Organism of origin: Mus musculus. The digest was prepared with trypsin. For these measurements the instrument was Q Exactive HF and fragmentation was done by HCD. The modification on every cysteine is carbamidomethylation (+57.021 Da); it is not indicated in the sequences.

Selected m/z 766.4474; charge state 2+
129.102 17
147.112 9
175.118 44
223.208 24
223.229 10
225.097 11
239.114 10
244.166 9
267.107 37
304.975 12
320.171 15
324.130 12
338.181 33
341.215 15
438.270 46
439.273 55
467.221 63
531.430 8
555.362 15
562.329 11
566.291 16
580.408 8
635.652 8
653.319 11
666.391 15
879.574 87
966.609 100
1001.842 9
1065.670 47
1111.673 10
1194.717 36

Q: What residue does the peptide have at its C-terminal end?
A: R = arginine.

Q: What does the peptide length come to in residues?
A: Residues: 14.

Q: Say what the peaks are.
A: y1 +R = 175.118, y5 = 555.362, y8 +PVK = 879.574, y9 +S = 966.609, y10 +V = 1065.670, y11 +E = 1194.717, y12²⁺ +H = 666.391, b3 +ISH = 338.181, b4 +E = 467.221, b5 +V = 566.291, b6 +S = 653.319, b3-H2O = 320.171, internal SH = 225.097, internal HE-CO = 239.114, internal HE = 267.107

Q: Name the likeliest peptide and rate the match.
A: ISHEVSPVKPIAVR
Estimated probability: 99%
Next best: -

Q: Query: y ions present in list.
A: y1, y5, y8, y9, y10, y11 and y12.

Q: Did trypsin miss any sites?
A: No missed sites.